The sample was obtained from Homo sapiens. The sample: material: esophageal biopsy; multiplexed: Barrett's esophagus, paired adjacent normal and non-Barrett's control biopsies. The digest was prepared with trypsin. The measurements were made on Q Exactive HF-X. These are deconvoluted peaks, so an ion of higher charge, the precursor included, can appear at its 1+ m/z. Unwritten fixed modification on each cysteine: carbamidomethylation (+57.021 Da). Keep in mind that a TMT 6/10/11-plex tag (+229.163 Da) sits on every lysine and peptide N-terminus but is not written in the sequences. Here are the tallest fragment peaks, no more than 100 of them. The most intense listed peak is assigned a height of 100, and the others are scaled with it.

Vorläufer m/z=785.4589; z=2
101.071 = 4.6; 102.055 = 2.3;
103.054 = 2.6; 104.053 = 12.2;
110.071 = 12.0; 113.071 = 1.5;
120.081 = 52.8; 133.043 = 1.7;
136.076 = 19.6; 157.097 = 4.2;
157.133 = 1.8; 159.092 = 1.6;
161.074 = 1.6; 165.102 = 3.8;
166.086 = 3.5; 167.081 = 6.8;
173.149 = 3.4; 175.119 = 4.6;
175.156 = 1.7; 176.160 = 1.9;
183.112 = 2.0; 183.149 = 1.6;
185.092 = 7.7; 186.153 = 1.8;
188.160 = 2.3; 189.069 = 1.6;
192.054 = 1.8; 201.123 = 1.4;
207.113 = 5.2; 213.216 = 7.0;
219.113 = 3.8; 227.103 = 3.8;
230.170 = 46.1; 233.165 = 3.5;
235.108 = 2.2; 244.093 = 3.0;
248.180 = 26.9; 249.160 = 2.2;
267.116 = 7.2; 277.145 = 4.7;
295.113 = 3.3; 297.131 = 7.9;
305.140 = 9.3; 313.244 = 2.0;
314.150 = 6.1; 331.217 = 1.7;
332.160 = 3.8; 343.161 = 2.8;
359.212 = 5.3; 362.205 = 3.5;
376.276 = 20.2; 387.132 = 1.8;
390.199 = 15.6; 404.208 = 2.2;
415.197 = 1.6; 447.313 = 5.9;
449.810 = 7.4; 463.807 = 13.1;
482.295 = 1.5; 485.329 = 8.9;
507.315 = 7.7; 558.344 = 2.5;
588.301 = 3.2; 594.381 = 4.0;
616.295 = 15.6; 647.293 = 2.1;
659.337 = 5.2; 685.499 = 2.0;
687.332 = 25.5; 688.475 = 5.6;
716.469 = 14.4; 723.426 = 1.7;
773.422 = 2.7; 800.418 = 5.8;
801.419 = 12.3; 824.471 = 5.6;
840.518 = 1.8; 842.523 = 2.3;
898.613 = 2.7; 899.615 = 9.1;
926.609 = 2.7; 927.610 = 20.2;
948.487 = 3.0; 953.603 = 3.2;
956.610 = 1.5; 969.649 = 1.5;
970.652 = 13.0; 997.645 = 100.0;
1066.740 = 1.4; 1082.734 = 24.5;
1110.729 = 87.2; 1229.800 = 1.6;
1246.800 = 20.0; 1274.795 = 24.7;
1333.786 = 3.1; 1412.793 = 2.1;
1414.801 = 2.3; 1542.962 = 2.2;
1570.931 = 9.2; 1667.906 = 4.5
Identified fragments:
- y1, 166.09
- b1, 359.21
- b2, 716.47
- b4, 926.61
- b4++, 463.81
- b5, 997.65
- b6, 1110.73
- a1, 331.22
- a2, 688.48
- a4, 898.61
- a5, 969.65
- a6, 1082.73
- imm. E, 102.06
- imm. M, 104.05
- imm. F, 120.08
- imm. Y, 136.08
- cleaved tag, 230.17
Assignment: EKPLALYMF
Posterior probability: 0.98
Other contenders: nothing close
Modified residues: only the fixed ones | Calculated mass: 1568.9042 Da | Matched intensity: 46% | Protein match: Aldehyde dehydrogenase, dimeric NADP-preferring (ALDH3A1, P30838) | Species: Homo sapiens | Peptide ends: one end was not made by the enzyme | Order not fixed by the main ion series: P3-L4, Y7-M8